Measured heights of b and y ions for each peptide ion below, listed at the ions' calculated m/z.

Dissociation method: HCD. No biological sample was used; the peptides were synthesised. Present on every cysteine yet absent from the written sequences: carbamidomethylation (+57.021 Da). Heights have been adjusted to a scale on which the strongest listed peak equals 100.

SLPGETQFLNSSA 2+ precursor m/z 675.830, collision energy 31
<177.087, 100> y2
<201.123, 64> b2
<264.119, 38> y3
<378.162, 31> y4
<484.240, 9> b5
<491.246, 15> y5
<638.314, 21> y6
<713.346, 13> b7
<860.415, 23> b8
<867.421, 8> y8
<973.499, 9> b9
<1150.537, 26> y11

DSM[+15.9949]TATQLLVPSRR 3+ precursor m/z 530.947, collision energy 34
<175.119, 28> y1
<203.066, 14> b2
<258.156, 10> y4^2
<307.690, 5> y5^2
<331.220, 1> y2
<350.102, 10> b3
<364.232, 6> y6^2
<418.252, 1> y3
<420.774, 9> y7^2
<451.149, 2> b4
<484.804, 13> y8^2
<515.305, 20> y4
<535.327, 47> y9^2
<570.846, 62> y10^2
<614.373, 5> y5
<621.370, 100> y11^2
<694.888, 13> y12^2
<727.457, 3> y6
<840.541, 1> y7

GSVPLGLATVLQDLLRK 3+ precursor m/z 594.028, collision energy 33
<145.061, 3> b2
<147.113, 10> y1
<244.129, 2> b3
<303.214, 9> y2
<322.708, 2> y5^2
<386.737, 3> y6^2
<416.298, 8> y3
<443.279, 12> y7^2
<529.382, 25> y4
<543.338, 12> y9^2
<578.856, 21> y10^2
<635.398, 13> y11^2
<644.409, 33> y5
<663.909, 88> y12^2
<720.451, 50> y13^2
<768.977, 100> y14^2
<772.468, 50> y6
<885.552, 70> y7
<984.620, 28> y8
<1085.668, 44> y9
<1156.705, 41> y10
<1326.810, 25> y12
<1439.894, 3> y13

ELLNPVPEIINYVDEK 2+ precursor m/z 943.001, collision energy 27
<147.113, 2> y1
<243.134, 15> b2
<356.218, 8> b3
<391.182, 5> y3
<470.261, 14> b4
<490.251, 4> y4
<567.314, 6> b5
<610.314, 11> y10^2
<653.314, 2> y5
<666.382, 9> b6
<708.374, 7> y12^2
<765.396, 9> y13^2
<767.357, 6> y6
<880.441, 6> y7
<993.525, 4> y8
<1219.620, 100> y10
<1318.689, 6> y11
<1415.742, 54> y12
<1529.785, 10> y13
<1642.869, 3> y14

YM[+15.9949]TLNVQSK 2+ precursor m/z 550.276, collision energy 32
<147.113, 6> y1
<234.145, 21> y2
<311.106, 24> b2
<344.703, 1> y6^2
<362.203, 18> y3
<412.154, 9> b3
<461.272, 15> y4
<468.745, 5> y8^2
<575.315, 32> y5
<639.281, 3> b5
<688.399, 30> y6
<738.349, 3> b6
<789.446, 100> y7
<936.482, 13> y8

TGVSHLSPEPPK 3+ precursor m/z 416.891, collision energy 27
<147.113, 4> y1
<159.076, 21> b2
<171.113, 2> y3^2
<241.622, 4> b5^2
<244.166, 19> y2
<258.145, 2> b3
<284.160, 18> y5^2
<298.164, 2> b6^2
<327.676, 4> y6^2
<341.218, 100> y3
<341.680, 4> b7^2
<390.206, 3> b8^2
<452.748, 23> y8^2
<454.727, 4> b9^2
<470.261, 2> y4
<482.236, 8> b5
<496.264, 38> y9^2
<503.254, 1> b10^2
<545.798, 28> y10^2
<567.314, 24> y5
<574.309, 97> y11^2
<595.320, 3> b6
<654.346, 32> y6
<682.352, 8> b7
<767.430, 21> y7
<779.405, 2> b8
<904.489, 4> y8
<908.447, 3> b9
<991.521, 4> y9